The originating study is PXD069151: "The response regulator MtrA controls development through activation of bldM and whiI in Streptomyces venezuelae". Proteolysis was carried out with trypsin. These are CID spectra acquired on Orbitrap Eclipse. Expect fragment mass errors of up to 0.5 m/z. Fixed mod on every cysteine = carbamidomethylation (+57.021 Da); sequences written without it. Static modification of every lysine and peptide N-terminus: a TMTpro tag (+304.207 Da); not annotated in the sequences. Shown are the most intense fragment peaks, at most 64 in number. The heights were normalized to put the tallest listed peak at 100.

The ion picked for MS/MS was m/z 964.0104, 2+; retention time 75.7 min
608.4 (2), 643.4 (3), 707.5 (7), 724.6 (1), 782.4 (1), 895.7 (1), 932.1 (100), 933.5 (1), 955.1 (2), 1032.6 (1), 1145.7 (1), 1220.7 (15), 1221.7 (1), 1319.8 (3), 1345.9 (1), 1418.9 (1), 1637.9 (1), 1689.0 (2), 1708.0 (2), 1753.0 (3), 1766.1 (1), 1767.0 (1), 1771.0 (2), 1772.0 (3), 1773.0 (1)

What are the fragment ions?
y6 782.4, y10 1220.7, y11 1319.8, b3 608.4, b4 707.5, b7 1032.6, b8 1145.7, b10 1345.9, b12 1637.9, b13 1753.0, y10 13C 1221.7

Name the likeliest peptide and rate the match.
GM(ox)VVPVEITVYEDR (secure, 99%)

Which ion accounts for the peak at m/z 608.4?
mz=608.4; ion=b3; description=the first 3 residues (GMV), charge 1+

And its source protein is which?
Large ribosomal subunit protein uL11 (rplK, A0A5P1ZQF3), residues 54 to 67.